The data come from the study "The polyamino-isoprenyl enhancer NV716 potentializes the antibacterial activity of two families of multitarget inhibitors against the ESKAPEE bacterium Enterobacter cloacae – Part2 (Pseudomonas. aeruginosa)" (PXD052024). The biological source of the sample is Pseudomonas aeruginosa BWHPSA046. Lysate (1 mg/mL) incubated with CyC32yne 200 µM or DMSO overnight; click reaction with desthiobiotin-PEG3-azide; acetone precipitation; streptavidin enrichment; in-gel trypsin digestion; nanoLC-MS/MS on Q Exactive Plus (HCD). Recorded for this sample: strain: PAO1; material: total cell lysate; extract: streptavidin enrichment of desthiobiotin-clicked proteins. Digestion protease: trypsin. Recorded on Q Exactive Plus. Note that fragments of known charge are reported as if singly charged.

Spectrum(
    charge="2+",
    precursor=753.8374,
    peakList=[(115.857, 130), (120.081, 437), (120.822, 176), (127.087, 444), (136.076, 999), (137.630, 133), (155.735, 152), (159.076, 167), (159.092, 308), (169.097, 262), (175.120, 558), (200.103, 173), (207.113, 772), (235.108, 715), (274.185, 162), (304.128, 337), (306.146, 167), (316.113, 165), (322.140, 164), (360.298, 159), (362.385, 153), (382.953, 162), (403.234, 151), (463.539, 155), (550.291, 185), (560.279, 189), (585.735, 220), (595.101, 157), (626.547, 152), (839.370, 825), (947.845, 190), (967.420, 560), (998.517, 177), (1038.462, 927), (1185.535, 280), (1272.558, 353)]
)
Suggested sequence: YASFAQC(cam)EFEVR
ID confidence: 99%
Elemental formula: C67H95N17O21S
Monoisotopic mass: 1505.6609 Da
Explained intensity: 69%
Bonds covered: 9 of 11
Order not fixed by the main ion series: Y1-A2, C7-E8
Identified fragments: 120.081 immonium F | 136.076 immonium Y | 159.076 int(AS) | 175.120 y1 | 200.103 int(AQ) | 207.113 a2 | 235.108 b2 | 274.185 y2 | 304.128 b3-H2O | 306.146 int(ASF) | 322.140 b3 | 403.234 y3 | 550.291 y4 | 839.370 y6 | 967.420 y7 | 1038.462 y8 | 1185.535 y9 | 1272.558 y10